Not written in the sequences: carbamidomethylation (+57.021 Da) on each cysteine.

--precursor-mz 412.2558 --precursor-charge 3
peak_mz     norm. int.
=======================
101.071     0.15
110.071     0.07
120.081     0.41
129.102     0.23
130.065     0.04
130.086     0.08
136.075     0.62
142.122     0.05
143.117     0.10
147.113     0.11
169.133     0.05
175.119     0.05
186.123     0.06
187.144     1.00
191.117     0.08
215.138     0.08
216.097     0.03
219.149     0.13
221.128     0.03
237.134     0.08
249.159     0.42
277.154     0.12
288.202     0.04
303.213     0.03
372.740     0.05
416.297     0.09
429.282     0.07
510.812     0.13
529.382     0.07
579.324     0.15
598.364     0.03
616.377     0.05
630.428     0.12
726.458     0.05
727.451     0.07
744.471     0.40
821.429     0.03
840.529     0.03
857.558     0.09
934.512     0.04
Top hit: TIYLNTLLRK
Match confidence: confident, 99%
Molecular formula: C57H99N15O15
Calculated mass: 1233.7445 Da
Precursor error: +0.9 ppm
Intensity explained: 70%
Organism: Homo sapiens
Neutral mass: 1233.746 Da
Annotation: 147.11 y_1, 303.21 y_2, 416.30 y_3, 529.38 y_4, 630.43 y_5, 744.47 y_6, 372.74 y_6 2+, 857.56 y_7, 429.28 y_7 2+, 510.81 y_8 2+, 215.14 b_2, 129.10 y_1-H2O, 130.09 y_1-NH3, 726.46 y_6-H2O, 727.45 y_6-NH3, 840.53 y_7-NH3, 187.14 a_2, 216.10 internal NT, 249.16 internal IY-CO, 277.15 internal IY, 136.08 imm Y

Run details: Sample origin: Homo sapiens. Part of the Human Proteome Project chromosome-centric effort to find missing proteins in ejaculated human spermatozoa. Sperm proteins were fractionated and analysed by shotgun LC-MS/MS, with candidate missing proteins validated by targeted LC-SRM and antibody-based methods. Experimental condition: material: ejaculated spermatozoa. Protease used: trypsin. Dissociation method: HCD.